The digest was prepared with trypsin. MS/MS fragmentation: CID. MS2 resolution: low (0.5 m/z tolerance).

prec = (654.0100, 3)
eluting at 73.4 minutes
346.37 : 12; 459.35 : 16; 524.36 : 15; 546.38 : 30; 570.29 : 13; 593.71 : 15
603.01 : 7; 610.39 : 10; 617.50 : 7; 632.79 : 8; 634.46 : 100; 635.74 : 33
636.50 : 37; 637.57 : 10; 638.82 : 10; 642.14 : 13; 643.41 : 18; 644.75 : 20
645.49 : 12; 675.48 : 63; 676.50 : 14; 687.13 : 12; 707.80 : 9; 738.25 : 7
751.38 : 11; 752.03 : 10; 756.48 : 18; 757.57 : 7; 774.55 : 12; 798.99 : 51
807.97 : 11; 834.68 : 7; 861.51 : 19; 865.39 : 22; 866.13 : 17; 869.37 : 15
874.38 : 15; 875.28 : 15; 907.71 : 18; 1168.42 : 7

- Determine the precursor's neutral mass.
  First m/z − 1.00728, then × 3: 1959.008 Da.

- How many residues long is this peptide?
  Residue count: 18.

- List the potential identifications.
  LVEEVGEISETVESLQAK (prob. 0.99)

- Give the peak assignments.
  {"346.37": "y3", "459.35": "y4", "546.38": "y5", "570.29": "b5", "603.01": "y11^2+", "634.46": "b12-H2O^2+", "643.41": "b12^2+", "675.48": "y6", "676.50": "y6 13C", "687.13": "y13-H2O^2+", "707.80": "b13^2+", "738.25": "b7-H2O", "751.38": "b14^2+", "756.48": "b7", "757.57": "b7 13C", "774.55": "y7", "798.99": "b15-H2O^2+", "807.97": "b15^2+", "869.37": "b8", "874.38": "y16^2+", "907.71": "b17^2+"}

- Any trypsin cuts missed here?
  Missed sites: 0.

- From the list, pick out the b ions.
  b5, b7, b8, b12, b13, b14, b15 and b17.